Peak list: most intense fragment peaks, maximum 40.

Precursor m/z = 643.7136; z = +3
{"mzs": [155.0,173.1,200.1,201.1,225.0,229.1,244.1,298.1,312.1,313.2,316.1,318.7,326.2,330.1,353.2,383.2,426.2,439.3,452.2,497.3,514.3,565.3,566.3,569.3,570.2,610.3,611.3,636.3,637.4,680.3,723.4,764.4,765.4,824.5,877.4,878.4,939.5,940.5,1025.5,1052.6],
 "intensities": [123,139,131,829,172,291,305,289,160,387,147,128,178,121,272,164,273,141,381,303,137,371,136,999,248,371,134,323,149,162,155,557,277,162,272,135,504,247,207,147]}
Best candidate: SHQVLAQLLDTLLAIGTK(+8.01)
Conf.: firm, 99%
PTMs: a heavy SILAC label on K18
Intensity explained: 59%
Protein: Integrator complex subunit 4 (INTS4, Q96HW7)
Protein positions: 123-140
Residues the ladder does not order: S1-H2, G16-T17
Marked peaks:
y1: 155.0
b2: 225.0
y3: 313.2
b6++: 318.7
b3: 353.2
b7++: 383.2
y4: 426.2
b8++: 439.3
b4: 452.2
y5: 497.3
b5: 565.3
b5 13C: 566.3
y6: 610.3
y6 13C: 611.3
b6: 636.3
b6 13C: 637.4
y7: 723.4
b7: 764.4
b7 13C: 765.4
y8: 824.5
b8: 877.4
b8 13C: 878.4
y9: 939.5
y9 13C: 940.5
y10: 1052.6

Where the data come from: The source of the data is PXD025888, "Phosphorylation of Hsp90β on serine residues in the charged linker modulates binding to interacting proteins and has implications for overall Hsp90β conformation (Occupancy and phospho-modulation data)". Material from Homo sapiens was analysed. Instrument | Orbitrap Fusion. Fragment tolerance: 0.5 m/z.